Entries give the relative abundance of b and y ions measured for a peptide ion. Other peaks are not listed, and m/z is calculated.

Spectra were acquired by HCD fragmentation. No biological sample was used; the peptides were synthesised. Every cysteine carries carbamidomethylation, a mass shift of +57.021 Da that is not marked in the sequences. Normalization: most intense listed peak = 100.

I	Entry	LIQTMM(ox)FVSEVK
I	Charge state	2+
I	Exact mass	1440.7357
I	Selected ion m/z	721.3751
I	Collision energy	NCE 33
#m/z | Height | label
147.113 | 100 | y1
227.175 | 89 | b2
462.256 | 88 | y4
1087.516 | 73 | y9
708.393 | 52 | y6
561.324 | 51 | y5
246.181 | 46 | y2
986.469 | 36 | y8
1215.575 | 36 | y10
855.428 | 34 | y7
355.234 | 33 | b3
608.291 | 26 | y10 2+
375.224 | 18 | y3

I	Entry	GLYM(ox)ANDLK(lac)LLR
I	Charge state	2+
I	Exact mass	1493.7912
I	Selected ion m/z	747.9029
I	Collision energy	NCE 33
#m/z | Height | label
1014.594 | 100 | y8
943.557 | 54 | y7
714.487 | 29 | y5
401.287 | 24 | y3
829.514 | 23 | y6
1161.630 | 22 | y9
334.176 | 22 | b3
601.403 | 21 | y4
175.119 | 20 | y1
288.203 | 14 | y2
171.113 | 7 | b2
1324.693 | 6 | y10
481.212 | 5 | b4
581.318 | 4 | y9 2+
662.850 | 3 | y10 2+
552.249 | 1 | b5
894.403 | 1 | b8
1094.519 | 1 | b9
472.282 | 1 | y7 2+

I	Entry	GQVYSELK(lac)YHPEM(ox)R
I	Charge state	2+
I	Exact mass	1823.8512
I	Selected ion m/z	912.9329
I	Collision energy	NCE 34
#m/z | Height | label
186.087 | 100 | b2
548.250 | 77 | y4
175.119 | 49 | y1
285.156 | 37 | b3
685.309 | 34 | y5
322.154 | 20 | y2

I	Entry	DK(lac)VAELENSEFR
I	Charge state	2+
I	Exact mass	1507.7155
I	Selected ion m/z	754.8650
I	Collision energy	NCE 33
#m/z | Height | label
1094.511 | 100 | y9
316.150 | 98 | b2
1193.580 | 55 | y10
894.432 | 38 | y7
1023.474 | 34 | y8
415.219 | 31 | b3
781.348 | 24 | y6
652.305 | 16 | y5
322.187 | 14 | y2
175.119 | 9 | y1
486.256 | 6 | b4
538.262 | 5 | y4
451.230 | 4 | y3
615.298 | 2 | b5
1058.500 | 2 | b9

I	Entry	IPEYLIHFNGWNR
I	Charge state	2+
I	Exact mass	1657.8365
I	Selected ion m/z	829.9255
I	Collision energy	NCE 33
#m/z | Height | label
773.383 | 100 | y12 2+
1156.601 | 55 | y9
211.144 | 52 | b2
1448.707 | 29 | y11
175.119 | 28 | y1
289.162 | 28 | y2
1545.760 | 8 | y12
578.804 | 2 | y9 2+
1184.610 | 2 | b10
724.857 | 2 | y11 2+
340.187 | 1 | b3

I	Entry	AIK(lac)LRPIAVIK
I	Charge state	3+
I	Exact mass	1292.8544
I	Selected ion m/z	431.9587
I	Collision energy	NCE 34
#m/z | Height | label
147.113 | 100 | y1
751.482 | 87 | b6
555.374 | 47 | y9 2+
260.197 | 46 | y2
864.567 | 21 | b7
376.245 | 20 | b6 2+
455.316 | 20 | y8 2+
185.128 | 15 | b2
432.787 | 12 | b7 2+
640.439 | 11 | y6
611.916 | 11 | y10 2+
385.245 | 7 | b3
430.302 | 7 | y4
1034.672 | 6 | b9
359.265 | 6 | y3
398.774 | 5 | y7 2+
654.430 | 4 | b5
909.624 | 3 | y8
327.719 | 2 | b5 2+
796.540 | 2 | y7
468.305 | 1 | b8 2+
320.723 | 1 | y6 2+
543.386 | 1 | y5